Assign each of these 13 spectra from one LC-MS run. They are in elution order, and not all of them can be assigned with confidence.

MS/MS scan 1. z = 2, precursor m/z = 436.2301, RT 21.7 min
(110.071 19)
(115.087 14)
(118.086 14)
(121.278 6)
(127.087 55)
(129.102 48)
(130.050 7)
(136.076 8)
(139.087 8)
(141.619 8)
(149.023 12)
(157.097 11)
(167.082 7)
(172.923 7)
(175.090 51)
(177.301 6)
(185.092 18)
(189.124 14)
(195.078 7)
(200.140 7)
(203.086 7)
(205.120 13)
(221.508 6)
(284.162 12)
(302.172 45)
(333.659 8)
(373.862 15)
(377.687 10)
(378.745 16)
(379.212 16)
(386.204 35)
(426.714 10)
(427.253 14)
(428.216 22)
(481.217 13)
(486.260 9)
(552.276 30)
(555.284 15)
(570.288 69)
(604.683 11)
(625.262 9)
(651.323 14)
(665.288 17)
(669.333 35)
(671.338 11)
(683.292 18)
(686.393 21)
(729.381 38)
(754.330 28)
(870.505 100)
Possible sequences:
  AAKDPSPSV	fairly high
Molecular formula: C37H62N10O14
Error: +1.1 ppm
Matched intensity: 33%
Residues the ladder does not order: K3-D4, P5-S6
Peak labels:
(110.071 19) [n/a]
(115.087 14) [a2]
(118.086 14) [y1]
(121.278 6) [n/a]
(127.087 55) [n/a]
(129.102 48) [n/a]
(130.050 7) [n/a]
(136.076 8) [n/a]
(139.087 8) [n/a]
(141.619 8) [n/a]
(149.023 12) [n/a]
(157.097 11) [n/a]
(167.082 7) [n/a]
(172.923 7) [n/a]
(175.090 51) [n/a]
(177.301 6) [n/a]
(185.092 18) [b4-NH3²⁺]
(189.124 14) [n/a]
(195.078 7) [n/a]
(200.140 7) [n/a]
(203.086 7) [n/a]
(205.120 13) [y2]
(221.508 6) [n/a]
(284.162 12) [y3-H2O]
(302.172 45) [y3]
(333.659 8) [n/a]
(373.862 15) [n/a]
(377.687 10) [b8²⁺]
(378.745 16) [n/a]
(379.212 16) [n/a]
(386.204 35) [b4]
(426.714 10) [n/a]
(427.253 14) [n/a]
(428.216 22) [internal-KDPS]
(481.217 13) [n/a]
(486.260 9) [y5]
(552.276 30) [b6-H2O]
(555.284 15) [n/a]
(570.288 69) [b6]
(604.683 11) [n/a]
(625.262 9) [n/a]
(651.323 14) [n/a]
(665.288 17) [n/a]
(669.333 35) [n/a]
(671.338 11) [n/a]
(683.292 18) [n/a]
(686.393 21) [n/a]
(729.381 38) [y7]
(754.330 28) [n/a]
(870.505 100) [n/a]

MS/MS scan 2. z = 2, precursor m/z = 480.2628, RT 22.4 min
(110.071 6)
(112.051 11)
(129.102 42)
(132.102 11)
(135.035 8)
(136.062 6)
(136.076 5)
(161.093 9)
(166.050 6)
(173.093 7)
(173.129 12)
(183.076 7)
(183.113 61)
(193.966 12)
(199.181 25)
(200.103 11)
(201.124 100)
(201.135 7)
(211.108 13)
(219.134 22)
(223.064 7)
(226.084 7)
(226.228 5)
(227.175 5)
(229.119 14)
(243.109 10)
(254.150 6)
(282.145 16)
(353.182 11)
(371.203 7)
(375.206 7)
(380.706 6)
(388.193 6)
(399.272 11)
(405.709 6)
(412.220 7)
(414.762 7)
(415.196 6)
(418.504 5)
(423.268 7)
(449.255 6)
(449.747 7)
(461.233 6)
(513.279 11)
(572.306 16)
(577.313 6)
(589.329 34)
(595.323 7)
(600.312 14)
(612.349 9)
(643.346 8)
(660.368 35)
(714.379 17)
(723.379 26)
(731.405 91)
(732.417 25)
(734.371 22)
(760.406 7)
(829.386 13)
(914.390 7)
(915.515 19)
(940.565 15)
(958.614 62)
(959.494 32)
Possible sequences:
  EVAAKNQSL	high
Molecular formula: C40H70N12O15
Error: +2.8 ppm
Matched intensity: 44%
Residues the ladder does not order: E1-V2, N6-Q7
Peak labels:
(110.071 6) [n/a]
(112.051 11) [n/a]
(129.102 42) [n/a]
(132.102 11) [y1]
(135.035 8) [n/a]
(136.062 6) [n/a]
(136.076 5) [n/a]
(161.093 9) [n/a]
(166.050 6) [n/a]
(173.093 7) [n/a]
(173.129 12) [n/a]
(183.076 7) [n/a]
(183.113 61) [n/a]
(193.966 12) [n/a]
(199.181 25) [n/a]
(200.103 11) [n/a]
(201.124 100) [a2]
(201.135 7) [n/a]
(211.108 13) [b2-H2O]
(219.134 22) [y2]
(223.064 7) [n/a]
(226.084 7) [n/a]
(226.228 5) [n/a]
(227.175 5) [n/a]
(229.119 14) [b2]
(243.109 10) [internal-NQ]
(254.150 6) [n/a]
(282.145 16) [b3-H2O]
(353.182 11) [b4-H2O]
(371.203 7) [b7²⁺]
(375.206 7) [n/a]
(380.706 6) [n/a]
(388.193 6) [n/a]
(399.272 11) [n/a]
(405.709 6) [b8-H2O²⁺]
(412.220 7) [n/a]
(414.762 7) [n/a]
(415.196 6) [n/a]
(418.504 5) [n/a]
(423.268 7) [n/a]
(449.255 6) [n/a]
(449.747 7) [n/a]
(461.233 6) [y4]
(513.279 11) [n/a]
(572.306 16) [y5-NH3]
(577.313 6) [n/a]
(589.329 34) [y5]
(595.323 7) [b6-H2O]
(600.312 14) [n/a]
(612.349 9) [n/a]
(643.346 8) [y6-NH3]
(660.368 35) [y6]
(714.379 17) [y7-NH3]
(723.379 26) [b7-H2O]
(731.405 91) [y7]
(732.417 25) [n/a]
(734.371 22) [n/a]
(760.406 7) [n/a]
(829.386 13) [n/a]
(914.390 7) [n/a]
(915.515 19) [n/a]
(940.565 15) [n/a]
(958.614 62) [n/a]
(959.494 32) [n/a]

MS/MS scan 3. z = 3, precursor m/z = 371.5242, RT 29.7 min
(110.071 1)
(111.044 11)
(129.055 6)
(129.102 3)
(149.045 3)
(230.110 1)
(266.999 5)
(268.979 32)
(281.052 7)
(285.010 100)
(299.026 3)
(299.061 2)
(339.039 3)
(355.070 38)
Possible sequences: not identified

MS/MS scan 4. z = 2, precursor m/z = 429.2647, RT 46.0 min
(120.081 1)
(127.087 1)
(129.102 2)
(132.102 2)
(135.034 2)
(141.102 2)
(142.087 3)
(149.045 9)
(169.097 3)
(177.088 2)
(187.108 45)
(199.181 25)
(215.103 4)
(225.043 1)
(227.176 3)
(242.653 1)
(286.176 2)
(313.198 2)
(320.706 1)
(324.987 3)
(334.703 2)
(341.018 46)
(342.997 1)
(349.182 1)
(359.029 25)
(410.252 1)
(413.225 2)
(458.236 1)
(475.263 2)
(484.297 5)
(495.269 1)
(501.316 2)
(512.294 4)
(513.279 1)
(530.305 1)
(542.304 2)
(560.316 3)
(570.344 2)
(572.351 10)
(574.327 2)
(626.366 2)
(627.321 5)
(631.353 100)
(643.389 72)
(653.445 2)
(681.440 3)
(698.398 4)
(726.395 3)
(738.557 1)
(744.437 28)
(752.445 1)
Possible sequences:
  ILAVQRSA	medium
  ITAARGVGL	very low
More than one peptide fits the precursor and some of the fragments.
Peak labels for the first candidate:
(120.081 1) [n/a]
(127.087 1) [n/a]
(129.102 2) [n/a]
(132.102 2) [n/a]
(135.034 2) [n/a]
(141.102 2) [n/a]
(142.087 3) [n/a]
(149.045 9) [n/a]
(169.097 3) [n/a]
(177.088 2) [y2]
(187.108 45) [n/a]
(199.181 25) [a2]
(215.103 4) [n/a]
(225.043 1) [n/a]
(227.176 3) [b2]
(242.653 1) [n/a]
(286.176 2) [n/a]
(313.198 2) [n/a]
(320.706 1) [n/a]
(324.987 3) [n/a]
(334.703 2) [n/a]
(341.018 46) [n/a]
(342.997 1) [n/a]
(349.182 1) [n/a]
(359.029 25) [n/a]
(410.252 1) [n/a]
(413.225 2) [n/a]
(458.236 1) [n/a]
(475.263 2) [n/a]
(484.297 5) [n/a]
(495.269 1) [n/a]
(501.316 2) [n/a]
(512.294 4) [n/a]
(513.279 1) [n/a]
(530.305 1) [n/a]
(542.304 2) [y5-H2O]
(560.316 3) [y5]
(570.344 2) [n/a]
(572.351 10) [n/a]
(574.327 2) [n/a]
(626.366 2) [n/a]
(627.321 5) [n/a]
(631.353 100) [y6]
(643.389 72) [n/a]
(653.445 2) [a6]
(681.440 3) [b6]
(698.398 4) [n/a]
(726.395 3) [n/a]
(738.557 1) [n/a]
(744.437 28) [y7]
(752.445 1) [n/a]

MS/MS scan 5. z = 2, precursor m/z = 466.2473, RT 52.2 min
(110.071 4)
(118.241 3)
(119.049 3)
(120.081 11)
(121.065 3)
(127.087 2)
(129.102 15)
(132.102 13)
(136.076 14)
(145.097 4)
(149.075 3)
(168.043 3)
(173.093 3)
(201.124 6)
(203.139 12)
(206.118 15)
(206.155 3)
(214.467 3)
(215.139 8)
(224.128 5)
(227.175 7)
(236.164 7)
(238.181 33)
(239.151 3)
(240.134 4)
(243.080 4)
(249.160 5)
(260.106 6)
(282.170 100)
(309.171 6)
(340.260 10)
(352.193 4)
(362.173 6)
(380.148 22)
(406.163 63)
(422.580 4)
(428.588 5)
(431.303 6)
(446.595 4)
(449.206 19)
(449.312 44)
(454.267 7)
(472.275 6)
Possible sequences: unidentified

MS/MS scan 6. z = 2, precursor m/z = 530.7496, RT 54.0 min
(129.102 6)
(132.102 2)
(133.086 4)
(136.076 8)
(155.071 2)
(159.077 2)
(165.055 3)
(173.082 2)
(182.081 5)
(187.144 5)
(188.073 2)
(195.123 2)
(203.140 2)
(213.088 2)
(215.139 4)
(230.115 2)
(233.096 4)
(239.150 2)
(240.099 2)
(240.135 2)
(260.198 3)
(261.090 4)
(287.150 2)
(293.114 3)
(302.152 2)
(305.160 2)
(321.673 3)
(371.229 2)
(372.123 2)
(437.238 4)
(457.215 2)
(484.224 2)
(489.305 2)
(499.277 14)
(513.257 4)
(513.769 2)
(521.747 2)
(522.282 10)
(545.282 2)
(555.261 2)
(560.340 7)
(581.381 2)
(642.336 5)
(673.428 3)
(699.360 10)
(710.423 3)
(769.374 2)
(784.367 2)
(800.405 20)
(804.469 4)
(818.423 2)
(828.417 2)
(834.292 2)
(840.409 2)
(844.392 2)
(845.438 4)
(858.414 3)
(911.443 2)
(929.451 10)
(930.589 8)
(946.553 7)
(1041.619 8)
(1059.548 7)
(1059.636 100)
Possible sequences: unidentified

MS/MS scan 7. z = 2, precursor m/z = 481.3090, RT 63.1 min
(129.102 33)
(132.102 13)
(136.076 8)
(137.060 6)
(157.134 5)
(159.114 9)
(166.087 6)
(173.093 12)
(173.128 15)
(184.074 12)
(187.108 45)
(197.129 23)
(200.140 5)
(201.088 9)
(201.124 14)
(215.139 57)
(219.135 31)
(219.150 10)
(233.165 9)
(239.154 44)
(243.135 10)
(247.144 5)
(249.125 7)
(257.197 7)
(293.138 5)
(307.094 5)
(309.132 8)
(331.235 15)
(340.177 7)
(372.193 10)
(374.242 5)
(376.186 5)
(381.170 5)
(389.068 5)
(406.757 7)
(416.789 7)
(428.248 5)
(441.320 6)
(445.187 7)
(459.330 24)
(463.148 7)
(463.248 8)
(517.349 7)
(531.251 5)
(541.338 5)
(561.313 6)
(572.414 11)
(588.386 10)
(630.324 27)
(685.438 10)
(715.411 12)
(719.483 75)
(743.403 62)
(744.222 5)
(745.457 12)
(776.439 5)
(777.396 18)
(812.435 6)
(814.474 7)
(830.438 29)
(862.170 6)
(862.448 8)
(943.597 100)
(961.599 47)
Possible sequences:
  EIFLKKAL	high
Molecular formula: C47H80N10O11
Error: +2.7 ppm
Matched intensity: 24%
Residues the ladder does not order: K6-A7
Peak labels:
(129.102 33) [n/a]
(132.102 13) [y1]
(136.076 8) [n/a]
(137.060 6) [n/a]
(157.134 5) [n/a]
(159.114 9) [n/a]
(166.087 6) [n/a]
(173.093 12) [n/a]
(173.128 15) [n/a]
(184.074 12) [n/a]
(187.108 45) [n/a]
(197.129 23) [n/a]
(200.140 5) [n/a]
(201.088 9) [n/a]
(201.124 14) [n/a]
(215.139 57) [a2]
(219.135 31) [n/a]
(219.150 10) [n/a]
(233.165 9) [n/a]
(239.154 44) [n/a]
(243.135 10) [b2]
(247.144 5) [n/a]
(249.125 7) [n/a]
(257.197 7) [n/a]
(293.138 5) [n/a]
(307.094 5) [n/a]
(309.132 8) [n/a]
(331.235 15) [y3]
(340.177 7) [n/a]
(372.193 10) [b3-H2O]
(374.242 5) [internal-IFL]
(376.186 5) [n/a]
(381.170 5) [n/a]
(389.068 5) [n/a]
(406.757 7) [b7-H2O²⁺]
(416.789 7) [y7²⁺]
(428.248 5) [n/a]
(441.320 6) [y4-H2O]
(445.187 7) [n/a]
(459.330 24) [y4]
(463.148 7) [n/a]
(463.248 8) [n/a]
(517.349 7) [internal-FLKK]
(531.251 5) [n/a]
(541.338 5) [n/a]
(561.313 6) [n/a]
(572.414 11) [y5]
(588.386 10) [n/a]
(630.324 27) [n/a]
(685.438 10) [n/a]
(715.411 12) [n/a]
(719.483 75) [y6]
(743.403 62) [n/a]
(744.222 5) [n/a]
(745.457 12) [n/a]
(776.439 5) [n/a]
(777.396 18) [n/a]
(812.435 6) [n/a]
(814.474 7) [n/a]
(830.438 29) [n/a]
(862.170 6) [n/a]
(862.448 8) [n/a]
(943.597 100) [n/a]
(961.599 47) [n/a]

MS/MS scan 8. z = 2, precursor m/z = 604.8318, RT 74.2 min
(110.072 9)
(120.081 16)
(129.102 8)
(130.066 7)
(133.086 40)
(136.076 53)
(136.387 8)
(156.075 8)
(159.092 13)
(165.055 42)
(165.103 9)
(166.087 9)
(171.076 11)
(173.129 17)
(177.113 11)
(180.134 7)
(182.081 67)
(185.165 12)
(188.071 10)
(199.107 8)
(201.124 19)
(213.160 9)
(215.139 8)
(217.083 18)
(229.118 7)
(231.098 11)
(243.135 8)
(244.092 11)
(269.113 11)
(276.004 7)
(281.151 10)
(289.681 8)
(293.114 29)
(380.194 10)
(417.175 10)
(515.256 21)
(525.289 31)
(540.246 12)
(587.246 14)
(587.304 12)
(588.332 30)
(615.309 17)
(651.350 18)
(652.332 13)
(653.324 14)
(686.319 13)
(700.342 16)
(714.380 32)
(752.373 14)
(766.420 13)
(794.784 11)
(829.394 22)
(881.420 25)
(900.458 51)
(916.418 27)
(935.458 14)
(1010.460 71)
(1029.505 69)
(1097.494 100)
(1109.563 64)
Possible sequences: no peptide assigned
Several fragments fit a peptide of similar m/z: LSEERVWEY, charge 2, m/z 605.79; its peaks: 182.08: y1; 201.12: b2; 615.31: b5; 714.38: b6; 752.37: y5; 881.42: y6; 900.46: b7; 1010.46: y7; 1029.51: b8; 1097.49: y8

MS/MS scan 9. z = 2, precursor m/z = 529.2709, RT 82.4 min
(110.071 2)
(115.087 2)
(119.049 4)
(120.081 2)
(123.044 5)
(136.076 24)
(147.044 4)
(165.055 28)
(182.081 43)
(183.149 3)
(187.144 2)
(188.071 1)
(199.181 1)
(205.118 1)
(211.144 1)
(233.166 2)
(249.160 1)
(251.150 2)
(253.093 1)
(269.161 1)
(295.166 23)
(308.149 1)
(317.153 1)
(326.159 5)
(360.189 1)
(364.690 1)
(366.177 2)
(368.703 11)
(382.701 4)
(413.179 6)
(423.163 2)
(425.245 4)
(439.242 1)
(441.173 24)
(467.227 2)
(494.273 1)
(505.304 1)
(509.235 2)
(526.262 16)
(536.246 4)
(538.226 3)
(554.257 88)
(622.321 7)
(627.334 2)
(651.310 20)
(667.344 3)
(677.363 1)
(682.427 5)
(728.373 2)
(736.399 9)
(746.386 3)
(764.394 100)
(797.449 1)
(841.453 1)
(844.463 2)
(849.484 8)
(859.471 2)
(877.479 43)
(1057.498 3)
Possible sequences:
  ESHSILVSW	low
Peak labels:
(110.071 2) [immonium H]
(115.087 2) [n/a]
(119.049 4) [n/a]
(120.081 2) [n/a]
(123.044 5) [n/a]
(136.076 24) [n/a]
(147.044 4) [n/a]
(165.055 28) [n/a]
(182.081 43) [n/a]
(183.149 3) [n/a]
(187.144 2) [n/a]
(188.071 1) [n/a]
(199.181 1) [n/a]
(205.118 1) [n/a]
(211.144 1) [n/a]
(233.166 2) [n/a]
(249.160 1) [n/a]
(251.150 2) [n/a]
(253.093 1) [n/a]
(269.161 1) [n/a]
(295.166 23) [n/a]
(308.149 1) [n/a]
(317.153 1) [n/a]
(326.159 5) [n/a]
(360.189 1) [n/a]
(364.690 1) [n/a]
(366.177 2) [n/a]
(368.703 11) [n/a]
(382.701 4) [n/a]
(413.179 6) [a4]
(423.163 2) [b4-H2O]
(425.245 4) [n/a]
(439.242 1) [n/a]
(441.173 24) [b4]
(467.227 2) [n/a]
(494.273 1) [n/a]
(505.304 1) [n/a]
(509.235 2) [n/a]
(526.262 16) [a5]
(536.246 4) [b5-H2O]
(538.226 3) [n/a]
(554.257 88) [b5]
(622.321 7) [n/a]
(627.334 2) [n/a]
(651.310 20) [n/a]
(667.344 3) [b6]
(677.363 1) [n/a]
(682.427 5) [n/a]
(728.373 2) [n/a]
(736.399 9) [n/a]
(746.386 3) [n/a]
(764.394 100) [n/a]
(797.449 1) [n/a]
(841.453 1) [y7]
(844.463 2) [n/a]
(849.484 8) [n/a]
(859.471 2) [n/a]
(877.479 43) [n/a]
(1057.498 3) [n/a]
Another precursor seems to contribute: STDHIPILY, charge 2, m/z 529.78; its peaks: 182.08: y1; 295.17: y2; 505.30: y4; 651.31: b6; 764.39: b7; 877.48: b8

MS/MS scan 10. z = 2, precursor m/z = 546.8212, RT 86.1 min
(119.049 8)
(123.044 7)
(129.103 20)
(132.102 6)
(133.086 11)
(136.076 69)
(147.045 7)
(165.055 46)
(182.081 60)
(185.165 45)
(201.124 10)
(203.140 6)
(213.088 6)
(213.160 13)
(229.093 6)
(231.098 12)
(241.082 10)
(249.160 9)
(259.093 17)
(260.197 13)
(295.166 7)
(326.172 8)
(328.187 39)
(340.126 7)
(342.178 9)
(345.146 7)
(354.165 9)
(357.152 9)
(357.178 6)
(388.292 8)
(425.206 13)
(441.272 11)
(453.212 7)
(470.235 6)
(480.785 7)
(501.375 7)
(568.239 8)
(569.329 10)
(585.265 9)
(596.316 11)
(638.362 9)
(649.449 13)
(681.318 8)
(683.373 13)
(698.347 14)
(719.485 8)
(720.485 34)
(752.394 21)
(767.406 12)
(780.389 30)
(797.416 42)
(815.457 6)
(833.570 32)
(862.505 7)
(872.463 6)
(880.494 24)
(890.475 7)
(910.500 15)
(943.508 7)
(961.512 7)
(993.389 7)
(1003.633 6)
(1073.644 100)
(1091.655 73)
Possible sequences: unidentified

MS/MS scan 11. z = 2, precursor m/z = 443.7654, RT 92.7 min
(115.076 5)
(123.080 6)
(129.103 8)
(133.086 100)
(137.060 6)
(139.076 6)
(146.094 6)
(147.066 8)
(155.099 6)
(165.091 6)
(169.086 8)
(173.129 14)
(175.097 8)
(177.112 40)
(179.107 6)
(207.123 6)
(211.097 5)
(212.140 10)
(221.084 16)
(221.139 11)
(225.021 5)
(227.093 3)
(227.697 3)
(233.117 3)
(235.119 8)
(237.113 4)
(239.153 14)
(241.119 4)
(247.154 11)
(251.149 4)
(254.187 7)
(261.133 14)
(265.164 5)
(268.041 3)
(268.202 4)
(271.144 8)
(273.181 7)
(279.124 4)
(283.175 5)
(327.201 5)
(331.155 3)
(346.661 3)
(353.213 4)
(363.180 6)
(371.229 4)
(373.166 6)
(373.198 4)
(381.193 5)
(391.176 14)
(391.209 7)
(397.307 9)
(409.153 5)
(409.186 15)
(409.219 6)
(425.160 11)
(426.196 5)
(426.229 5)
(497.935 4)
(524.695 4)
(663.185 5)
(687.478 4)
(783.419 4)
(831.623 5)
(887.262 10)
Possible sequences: not identified

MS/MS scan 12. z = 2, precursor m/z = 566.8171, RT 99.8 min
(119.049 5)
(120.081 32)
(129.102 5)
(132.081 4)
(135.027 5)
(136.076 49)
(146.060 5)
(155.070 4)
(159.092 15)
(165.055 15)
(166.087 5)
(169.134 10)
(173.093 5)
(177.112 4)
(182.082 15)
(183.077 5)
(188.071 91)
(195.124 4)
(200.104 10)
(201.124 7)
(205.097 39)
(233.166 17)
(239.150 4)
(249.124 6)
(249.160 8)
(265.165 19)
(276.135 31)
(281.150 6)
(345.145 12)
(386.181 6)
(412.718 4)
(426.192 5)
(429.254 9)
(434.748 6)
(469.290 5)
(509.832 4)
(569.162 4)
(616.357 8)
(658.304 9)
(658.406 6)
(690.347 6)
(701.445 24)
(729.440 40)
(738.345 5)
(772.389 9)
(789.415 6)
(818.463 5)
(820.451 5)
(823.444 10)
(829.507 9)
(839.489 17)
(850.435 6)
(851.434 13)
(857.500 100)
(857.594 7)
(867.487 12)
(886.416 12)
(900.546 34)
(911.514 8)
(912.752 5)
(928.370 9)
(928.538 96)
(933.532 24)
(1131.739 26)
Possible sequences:
  AQLRFIQAW	high
Molecular formula: C54H81N15O12
Error: +0.6 ppm
Matched intensity: 52%
Residues the ladder does not order: A1-Q2
Peak labels:
(119.049 5) [n/a]
(120.081 32) [immonium F]
(129.102 5) [n/a]
(132.081 4) [n/a]
(135.027 5) [n/a]
(136.076 49) [n/a]
(146.060 5) [n/a]
(155.070 4) [n/a]
(159.092 15) [immonium W]
(165.055 15) [n/a]
(166.087 5) [n/a]
(169.134 10) [n/a]
(173.093 5) [n/a]
(177.112 4) [n/a]
(182.082 15) [n/a]
(183.077 5) [b2-NH3]
(188.071 91) [n/a]
(195.124 4) [n/a]
(200.104 10) [b2]
(201.124 7) [n/a]
(205.097 39) [y1]
(233.166 17) [n/a]
(239.150 4) [n/a]
(249.124 6) [n/a]
(249.160 8) [n/a]
(265.165 19) [n/a]
(276.135 31) [y2]
(281.150 6) [n/a]
(345.145 12) [n/a]
(386.181 6) [y3-H2O]
(412.718 4) [n/a]
(426.192 5) [n/a]
(429.254 9) [b7²⁺]
(434.748 6) [n/a]
(469.290 5) [b4]
(509.832 4) [n/a]
(569.162 4) [n/a]
(616.357 8) [b5]
(658.304 9) [n/a]
(658.406 6) [n/a]
(690.347 6) [n/a]
(701.445 24) [a6]
(729.440 40) [b6]
(738.345 5) [n/a]
(772.389 9) [n/a]
(789.415 6) [n/a]
(818.463 5) [n/a]
(820.451 5) [y6]
(823.444 10) [n/a]
(829.507 9) [a7]
(839.489 17) [b7-H2O]
(850.435 6) [n/a]
(851.434 13) [n/a]
(857.500 100) [b7]
(857.594 7) [n/a]
(867.487 12) [n/a]
(886.416 12) [n/a]
(900.546 34) [a8]
(911.514 8) [b8-NH3]
(912.752 5) [n/a]
(928.370 9) [n/a]
(928.538 96) [b8]
(933.532 24) [y7]
(1131.739 26) [n/a]

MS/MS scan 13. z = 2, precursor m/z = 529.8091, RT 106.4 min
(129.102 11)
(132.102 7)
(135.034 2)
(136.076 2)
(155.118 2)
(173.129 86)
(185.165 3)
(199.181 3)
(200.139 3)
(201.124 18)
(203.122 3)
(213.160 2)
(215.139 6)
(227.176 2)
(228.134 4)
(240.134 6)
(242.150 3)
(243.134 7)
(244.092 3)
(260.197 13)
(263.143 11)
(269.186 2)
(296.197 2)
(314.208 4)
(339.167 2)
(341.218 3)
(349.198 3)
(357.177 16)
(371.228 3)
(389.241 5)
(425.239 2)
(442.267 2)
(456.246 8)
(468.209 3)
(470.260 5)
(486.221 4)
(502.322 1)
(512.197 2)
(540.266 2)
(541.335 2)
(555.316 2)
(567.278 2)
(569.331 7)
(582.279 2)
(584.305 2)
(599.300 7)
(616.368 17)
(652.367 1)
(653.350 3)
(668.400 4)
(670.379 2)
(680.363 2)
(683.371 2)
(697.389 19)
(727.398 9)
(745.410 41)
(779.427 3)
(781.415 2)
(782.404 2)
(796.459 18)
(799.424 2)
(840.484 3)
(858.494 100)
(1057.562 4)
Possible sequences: not identified

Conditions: The sample was prepared from Homo sapiens. Conditions of this sample: material: primary tumor tissue (colon); clinical group: colorectal signet ring cell carcinoma; extract: HLA class I peptides (W6/32 immunoprecipitation). Enzyme: none (no digestion step). Data were collected on Orbitrap Ascend.